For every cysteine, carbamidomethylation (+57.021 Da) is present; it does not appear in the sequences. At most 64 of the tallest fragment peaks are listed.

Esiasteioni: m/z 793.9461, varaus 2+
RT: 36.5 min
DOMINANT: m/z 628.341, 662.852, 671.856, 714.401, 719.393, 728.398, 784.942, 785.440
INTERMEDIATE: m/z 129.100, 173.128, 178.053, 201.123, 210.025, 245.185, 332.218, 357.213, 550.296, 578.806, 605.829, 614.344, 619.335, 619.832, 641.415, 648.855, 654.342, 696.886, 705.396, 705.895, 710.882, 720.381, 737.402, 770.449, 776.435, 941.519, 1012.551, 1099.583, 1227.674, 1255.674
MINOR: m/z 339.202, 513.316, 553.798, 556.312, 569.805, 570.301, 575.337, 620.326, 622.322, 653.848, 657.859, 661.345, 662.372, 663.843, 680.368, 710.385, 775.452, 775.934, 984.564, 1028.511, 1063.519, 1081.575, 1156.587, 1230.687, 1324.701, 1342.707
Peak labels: {"173.13": "internal-SL-28", "201.12": "internal-SL", "245.19": "y(2)", "332.22": "y(3)", "339.20": "b(3)-18", "357.21": "b(3)", "513.32": "b(4)", "550.30": "b(10)^2", "569.81": "b(11)-18^2", "575.34": "y(6)", "578.81": "b(11)^2", "619.34": "b(12)-18^2", "619.83": "b(12)-17^2", "628.34": "b(12)^2", "662.85": "b(13)-18^2", "671.86": "b(13)^2", "680.37": "y(13)^2", "719.39": "b(14)-18^2", "728.40": "b(14)^2", "770.45": "b(6)", "784.94": "parent-18^2", "785.44": "parent-17^2", "941.52": "b(8)", "1012.55": "b(9)", "1081.58": "b(10)-18", "1099.58": "b(10)", "1227.67": "a(12)", "1230.69": "y(12)", "1255.67": "b(12)", "1324.70": "b(13)-18", "1342.71": "b(13)"}
Ranking:
* KVERKEGNASGVSLL - secure
PTMs: none | Elemental formula: C67H119N21O23 | Matched intensity: 71% | Bond coverage: 11 of 14 | Protein: Elongation factor 1-alpha 2 (EEF1A2, Q05639) | Residues: 215-229 | Taxon: Homo sapiens | Stretches of unproven order: K1-V2, K5-E6, G7-N8

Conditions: organism=Homo sapiens. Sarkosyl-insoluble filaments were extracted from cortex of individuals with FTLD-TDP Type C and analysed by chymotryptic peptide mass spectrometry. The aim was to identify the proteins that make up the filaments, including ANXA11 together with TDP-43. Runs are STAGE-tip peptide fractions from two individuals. Experimental condition: material: prefrontal cortex, sarkosyl-insoluble filament extract; clinical group: FTLD-TDP type C; extract: sarkosyl-insoluble, chymotrypsin digest; fraction: 2. The protein sample was treated with chymotrypsin for digestion. Instrument = Q Exactive Plus; fragmentation = HCD.